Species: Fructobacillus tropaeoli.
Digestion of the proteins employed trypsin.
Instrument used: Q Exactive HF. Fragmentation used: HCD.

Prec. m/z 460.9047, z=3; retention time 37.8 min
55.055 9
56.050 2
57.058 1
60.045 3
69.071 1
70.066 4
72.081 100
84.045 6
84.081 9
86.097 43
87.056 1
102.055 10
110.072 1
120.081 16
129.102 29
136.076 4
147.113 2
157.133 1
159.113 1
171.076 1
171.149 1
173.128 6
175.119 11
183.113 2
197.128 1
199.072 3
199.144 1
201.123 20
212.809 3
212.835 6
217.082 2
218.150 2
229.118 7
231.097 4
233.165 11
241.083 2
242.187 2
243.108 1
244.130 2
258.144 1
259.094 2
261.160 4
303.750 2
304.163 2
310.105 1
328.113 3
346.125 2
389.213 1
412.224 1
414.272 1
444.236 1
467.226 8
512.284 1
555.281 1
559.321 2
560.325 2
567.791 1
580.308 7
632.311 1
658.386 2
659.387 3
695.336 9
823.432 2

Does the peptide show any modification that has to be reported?
No, none to report.

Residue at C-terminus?
R, that is, arginine.

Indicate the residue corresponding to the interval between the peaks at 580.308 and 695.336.
The residue mass of aspartate (D) is 115.027, which matches the gap of 115.028.

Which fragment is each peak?
m/z 175.119: y1 +R
m/z 304.163: y2 +E
m/z 467.226: y3 +Y
m/z 580.308: y4 +I
m/z 695.336: y5 +D
m/z 823.432: y6 +K
m/z 412.224: y6^2
m/z 229.118: b2 +VE
m/z 567.791: y9-H2O^2
m/z 632.311: y10-H2O^2
m/z 201.123: a2
m/z 199.072: int. ES-H2O
m/z 217.082: int. ES
m/z 231.097: int. EE-CO
m/z 241.083: int. EE-H2O
m/z 242.187: int. LK
m/z 244.130: int. KD
m/z 259.094: int. EE
m/z 328.113: int. EES-H2O
m/z 346.125: int. EES
m/z 60.045: imm(S)
m/z 72.081: imm(V)
m/z 84.045: imm(E-H2O)
m/z 84.081: imm(K-NH3)
m/z 86.097: imm(L/I)
m/z 102.055: imm(E)
m/z 136.076: imm(Y)

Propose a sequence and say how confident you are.
VEESLKDIYER (0.99)